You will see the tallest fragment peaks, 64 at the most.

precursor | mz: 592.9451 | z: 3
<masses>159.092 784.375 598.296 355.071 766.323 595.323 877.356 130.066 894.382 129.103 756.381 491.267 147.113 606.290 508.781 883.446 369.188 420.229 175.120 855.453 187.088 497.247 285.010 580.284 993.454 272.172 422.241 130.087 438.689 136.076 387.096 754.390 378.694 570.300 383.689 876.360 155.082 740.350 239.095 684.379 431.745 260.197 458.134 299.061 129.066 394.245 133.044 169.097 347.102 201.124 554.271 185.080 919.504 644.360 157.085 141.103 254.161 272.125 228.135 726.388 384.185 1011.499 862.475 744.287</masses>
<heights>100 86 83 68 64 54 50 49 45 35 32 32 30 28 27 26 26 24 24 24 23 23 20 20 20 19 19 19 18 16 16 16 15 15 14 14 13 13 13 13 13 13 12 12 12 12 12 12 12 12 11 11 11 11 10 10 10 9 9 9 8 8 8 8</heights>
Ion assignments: 147.113: y1, 260.197: y2, 420.229: y3, 491.267: y4, 606.290: y5, 766.323: y6, 894.382: y7, 993.454: y8, 254.161: b2, 369.188: b3, 497.247: b4, 598.296: b5, 784.375: b6, 883.446: b7, 1011.499: b8, 129.103: y1-H2O, 130.087: y1-NH3, 877.356: y7-NH3, 438.689: y7-H2O^2+, 580.284: b5-H2O, 383.689: b6-H2O^2+, 570.300: a5, 756.381: a6, 855.453: a7, 228.135: int(VQ), 347.102: int(C[Carbamidomethyl]DA), 133.044: immonium C(cam), 159.092: immonium W
Top candidate: RPDQTWVQC[Carbamidomethyl]DAC[Carbamidomethyl]LK (confident)
Mods: carbamidomethylation on C9 and carbamidomethylation on C12
Chemical formula: C74H117N23O24S2
Share of listed intensity explained: 58%
Bond coverage: 12 of 13
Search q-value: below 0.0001
Species: Homo sapiens
Measured neutral mass: 1775.813 Da

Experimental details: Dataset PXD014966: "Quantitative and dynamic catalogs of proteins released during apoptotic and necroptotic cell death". The sample comes from Homo sapiens. Digestion: trypsin. Acquired with HCD fragmentation.